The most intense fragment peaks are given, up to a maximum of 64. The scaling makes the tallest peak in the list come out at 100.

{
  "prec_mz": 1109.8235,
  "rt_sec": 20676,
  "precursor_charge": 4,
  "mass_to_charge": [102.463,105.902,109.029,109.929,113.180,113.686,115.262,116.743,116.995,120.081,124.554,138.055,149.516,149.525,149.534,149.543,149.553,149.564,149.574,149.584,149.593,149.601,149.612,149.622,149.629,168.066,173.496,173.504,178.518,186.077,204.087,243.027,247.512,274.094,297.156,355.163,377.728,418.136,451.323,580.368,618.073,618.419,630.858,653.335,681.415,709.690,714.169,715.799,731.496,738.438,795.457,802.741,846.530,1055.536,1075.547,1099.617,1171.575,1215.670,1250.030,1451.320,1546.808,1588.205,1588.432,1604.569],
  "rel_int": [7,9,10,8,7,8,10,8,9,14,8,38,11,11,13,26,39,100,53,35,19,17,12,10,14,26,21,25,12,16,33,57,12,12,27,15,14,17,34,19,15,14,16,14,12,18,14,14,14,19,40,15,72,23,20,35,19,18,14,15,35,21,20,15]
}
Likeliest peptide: (+304.21)-IISLDPSDC(+57.02)LQPLSMQALPAQPESLC(+57.02)IVEMGGTEK(+304.21)
Est. probability: 90%
Other possibilities: none in contention
PTMs: a TMTpro tag on the N-terminus, carbamidomethylation on C9, carbamidomethylation on C26 and a TMTpro tag on K35
Formula: C179[13C]14H321N43[15N]4O62S4
Monoisotopic mass: 4435.2644 Da
Error: +0.1 ppm
Explained intensity: 25%
Protein's organism: Mus musculus
Observed mass: 4435.265 Da
Stretches of unproven order: I1-S3, P6-Q11, P12-L18, P19-V28, E29-M30
Peaks accounted for: 846.53 -> b5; 795.46 -> y5; 1546.81 -> b11; 451.32 -> y1; 297.16 -> int PAQ; 1055.54 -> y7; 1075.55 -> y17++; 738.44 -> y4; 580.37 -> y2; 355.16 -> int QPE; 618.42 -> b3; 731.50 -> b4; 681.42 -> y3

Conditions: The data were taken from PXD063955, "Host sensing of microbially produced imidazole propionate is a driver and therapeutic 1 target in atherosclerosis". Material from Mus musculus was analysed. Enzyme: trypsin. Instrument used: Orbitrap Fusion. Fragmentation used: HCD.